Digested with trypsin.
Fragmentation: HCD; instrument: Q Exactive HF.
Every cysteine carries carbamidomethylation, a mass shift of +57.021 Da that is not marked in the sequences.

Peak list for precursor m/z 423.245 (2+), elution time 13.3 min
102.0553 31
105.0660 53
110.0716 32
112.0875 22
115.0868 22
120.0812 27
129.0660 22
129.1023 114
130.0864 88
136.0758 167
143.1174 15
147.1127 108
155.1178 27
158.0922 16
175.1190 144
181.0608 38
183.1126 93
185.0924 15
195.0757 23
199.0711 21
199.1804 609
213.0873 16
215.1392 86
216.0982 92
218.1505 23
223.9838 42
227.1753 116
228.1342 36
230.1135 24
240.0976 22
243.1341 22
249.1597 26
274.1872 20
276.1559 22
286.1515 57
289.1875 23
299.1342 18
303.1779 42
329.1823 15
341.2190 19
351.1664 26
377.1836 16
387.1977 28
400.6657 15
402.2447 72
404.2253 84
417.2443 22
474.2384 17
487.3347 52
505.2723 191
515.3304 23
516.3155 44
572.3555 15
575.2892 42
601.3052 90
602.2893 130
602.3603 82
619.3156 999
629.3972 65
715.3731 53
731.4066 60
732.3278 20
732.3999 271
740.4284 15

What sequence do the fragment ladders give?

Neutral mass 844.475 Da (precursor m/z 423.245, 2+).

The y ladder begins at 19.018 (water plus a proton) and is read from the C-terminus:
y1 175.1190: +156.1012 = R
y2 303.1779: +128.0589 = Q
y3 404.2253: +101.0474 = T
y4 505.2723: +101.0470 = T
y5 619.3156: +114.0433 = N
y6 732.3999: +113.0843 = L/I
Mass difference, last y ion to MH+: 113.08 = L/I

b ions, from the N-terminus, starting at a proton (1.007):
b2 227.1753: +226.1680 = maybe L/I + L/I
b3 341.2190: +114.0437 = N

Match: LLNTTQR, calculated mass 844.477 Da. The ladders do not distinguish L from I.

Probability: 99%
Annotated peaks:
112.0875,imm. R-NH3
158.0922,y1-NH3
175.1190,y1
199.1804,a2
216.0982,NT internal
227.1753,b2
228.1342,LN internal
230.1135,TQ internal
286.1515,y2-NH3
303.1779,y2
329.1823,LNT internal
341.2190,b3
387.1977,y3-NH3
404.2253,y3
505.2723,y4
601.3052,y5-H2O
602.2893,y5-NH3
619.3156,y5
715.3731,y6-NH3
732.3999,y6